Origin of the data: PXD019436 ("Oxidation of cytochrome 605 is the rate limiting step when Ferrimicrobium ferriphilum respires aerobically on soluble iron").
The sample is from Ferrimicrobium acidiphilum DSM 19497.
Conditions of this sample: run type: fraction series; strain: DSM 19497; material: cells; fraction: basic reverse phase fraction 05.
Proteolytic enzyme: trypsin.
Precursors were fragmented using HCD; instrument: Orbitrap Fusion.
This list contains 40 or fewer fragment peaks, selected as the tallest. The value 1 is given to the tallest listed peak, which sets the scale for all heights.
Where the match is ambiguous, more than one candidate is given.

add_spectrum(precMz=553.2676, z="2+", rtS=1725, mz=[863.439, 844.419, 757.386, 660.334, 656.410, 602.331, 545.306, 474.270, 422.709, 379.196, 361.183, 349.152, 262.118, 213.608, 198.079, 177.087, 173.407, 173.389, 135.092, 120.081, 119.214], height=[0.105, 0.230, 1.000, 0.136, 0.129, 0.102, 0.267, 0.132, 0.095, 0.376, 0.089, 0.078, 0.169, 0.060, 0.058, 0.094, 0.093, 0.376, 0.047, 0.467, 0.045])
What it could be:
1. GGFSPDALADR [confident]
Precursor error: +0.6 ppm; Cleavages seen: 6 of 10; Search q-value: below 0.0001; Source protein: Acetate--CoA ligase (acsA2, A0A0D8FRT3); Protein's organism: Ferrimicrobium acidiphilum; Cleavage: one end was not made by the enzyme; Residues the ladder does not order: G1-F3, A9-R11
Fragment annotation: 120.08 (Imm-F), 262.12 (b3), 349.15 (b4), 361.18 (y3), 379.20 (y7^2), 422.71 (y8^2), 474.27 (y4), 545.31 (y5), 660.33 (y6), 757.39 (y7), 844.42 (y8)